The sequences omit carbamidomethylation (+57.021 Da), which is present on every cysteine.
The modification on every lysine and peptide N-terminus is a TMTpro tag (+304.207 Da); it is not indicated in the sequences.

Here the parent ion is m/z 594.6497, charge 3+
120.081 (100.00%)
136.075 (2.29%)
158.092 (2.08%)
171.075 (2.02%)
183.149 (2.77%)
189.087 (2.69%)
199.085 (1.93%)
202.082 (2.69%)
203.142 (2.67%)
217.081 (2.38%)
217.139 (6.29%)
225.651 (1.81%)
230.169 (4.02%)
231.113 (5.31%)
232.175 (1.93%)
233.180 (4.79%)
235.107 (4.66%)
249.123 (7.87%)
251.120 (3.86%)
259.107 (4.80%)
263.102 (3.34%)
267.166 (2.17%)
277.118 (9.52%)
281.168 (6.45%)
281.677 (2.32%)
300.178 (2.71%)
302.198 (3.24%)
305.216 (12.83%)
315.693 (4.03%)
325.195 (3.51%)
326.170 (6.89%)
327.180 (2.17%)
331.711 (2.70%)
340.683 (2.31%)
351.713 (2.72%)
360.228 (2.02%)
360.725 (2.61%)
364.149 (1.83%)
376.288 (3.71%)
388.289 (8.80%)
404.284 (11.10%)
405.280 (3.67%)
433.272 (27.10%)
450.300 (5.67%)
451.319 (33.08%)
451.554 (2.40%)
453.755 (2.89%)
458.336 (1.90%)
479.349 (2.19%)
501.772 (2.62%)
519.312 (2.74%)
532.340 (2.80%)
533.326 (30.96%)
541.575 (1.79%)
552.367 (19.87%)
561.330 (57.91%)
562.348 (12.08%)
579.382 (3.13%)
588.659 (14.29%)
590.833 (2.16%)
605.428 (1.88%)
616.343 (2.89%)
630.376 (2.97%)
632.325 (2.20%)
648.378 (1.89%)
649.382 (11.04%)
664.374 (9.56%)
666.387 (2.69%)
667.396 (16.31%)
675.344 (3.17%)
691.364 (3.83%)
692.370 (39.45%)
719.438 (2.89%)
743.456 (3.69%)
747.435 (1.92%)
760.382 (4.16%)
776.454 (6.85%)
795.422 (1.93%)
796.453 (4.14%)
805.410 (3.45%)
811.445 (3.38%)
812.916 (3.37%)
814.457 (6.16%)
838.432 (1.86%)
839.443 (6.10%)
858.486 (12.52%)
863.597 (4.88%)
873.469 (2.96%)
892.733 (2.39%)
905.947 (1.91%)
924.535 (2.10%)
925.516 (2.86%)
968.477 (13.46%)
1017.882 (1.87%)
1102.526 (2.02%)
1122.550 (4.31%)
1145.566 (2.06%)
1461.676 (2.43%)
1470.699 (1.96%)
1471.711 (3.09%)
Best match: QQMFEFDTK
How sure: 99%
PTMs: only the fixed ones
Formula: C68[13C]14H126N14[15N]4O23S
Precursor error: -2.4 ppm
Intensity explained: 58%
Cleavages seen: 8 of 8
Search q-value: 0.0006
Protein: Ubiquitin carboxyl-terminal hydrolase isozyme L5 (UCHL5, Q9Y5K5)
Location: 146-154
Taxon: Homo sapiens
Order taken from the database: none
Peak labels: imm. F (120.081) | internal-DT-CO (189.087) | internal-DT (217.081) | internal-FD-CO (235.107) | internal-FE-CO (249.123) | internal-FE-H2O (259.107) | internal-FD (263.102) | internal-FE (277.118) | intact tag (305.216) | y3-H2O++ (325.195) | internal-FDT (364.149) | a1+ (405.280) | b1+ (433.272) | y1+ (451.319) | y2+ (552.367) | b2+ (561.330) | y3-H2O+ (649.382) | a3+ (664.374) | y3+ (667.396) | y8++ (675.344) | b3+ (692.370) | y4-H2O+ (796.453) | a4+ (811.445) | y4+ (814.457) | b4+ (839.443) | b5+ (968.477)

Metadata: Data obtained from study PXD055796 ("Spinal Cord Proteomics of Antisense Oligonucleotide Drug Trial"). The sample originates from Homo sapiens. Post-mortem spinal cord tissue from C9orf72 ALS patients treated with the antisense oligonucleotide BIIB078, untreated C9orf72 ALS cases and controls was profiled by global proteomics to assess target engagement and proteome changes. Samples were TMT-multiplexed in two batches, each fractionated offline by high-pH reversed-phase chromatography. Sample conditions: run type: fraction series; material: spinal cord tissue; extract: high-pH reversed-phase peptide fraction; fraction: 87. For digestion, trypsin was used. Tandem mass spectra were obtained on Orbitrap Astral by means of HCD fragmentation.